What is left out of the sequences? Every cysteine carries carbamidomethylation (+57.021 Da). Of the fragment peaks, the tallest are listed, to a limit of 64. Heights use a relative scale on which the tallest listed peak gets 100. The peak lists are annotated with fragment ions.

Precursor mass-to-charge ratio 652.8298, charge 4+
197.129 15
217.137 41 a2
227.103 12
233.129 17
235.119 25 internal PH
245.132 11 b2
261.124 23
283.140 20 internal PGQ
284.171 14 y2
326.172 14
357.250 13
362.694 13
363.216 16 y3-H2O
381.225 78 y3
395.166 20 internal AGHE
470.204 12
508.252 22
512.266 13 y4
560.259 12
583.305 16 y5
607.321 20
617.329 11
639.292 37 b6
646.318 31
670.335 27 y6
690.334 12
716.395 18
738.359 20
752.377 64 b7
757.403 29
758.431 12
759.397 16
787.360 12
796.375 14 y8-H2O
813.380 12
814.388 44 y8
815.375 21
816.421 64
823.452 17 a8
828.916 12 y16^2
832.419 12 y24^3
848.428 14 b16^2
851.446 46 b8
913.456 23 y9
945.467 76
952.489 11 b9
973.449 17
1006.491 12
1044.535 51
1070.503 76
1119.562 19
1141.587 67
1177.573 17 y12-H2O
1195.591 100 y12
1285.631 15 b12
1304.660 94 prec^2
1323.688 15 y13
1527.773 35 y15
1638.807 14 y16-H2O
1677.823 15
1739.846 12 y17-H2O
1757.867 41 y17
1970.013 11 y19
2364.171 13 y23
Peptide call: LMAGHELVTEGFKPGQVGSSAMPHK [high, 99%]
Modified residues: none
Monoisotopic mass: 2607.2938 Da
Mass error: -1.4 ppm
Bonds covered: 16 of 24
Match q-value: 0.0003
Taxon: Streptomyces rimosus
Precursor neutral mass: 2607.290 Da
Order not shown by the fragments: A3-E6, G11-F12, P14-Q16, G18-S19, H24-K25

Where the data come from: The biological source of the sample is Streptomyces rimosus subsp. rimosus. Conditions of this sample: material: cells. Digestion protease: trypsin. Mass spectrometer used: Q Exactive HF. Peaks come from MaxQuant's processed lists, in which most multiply charged fragments are given as 1+.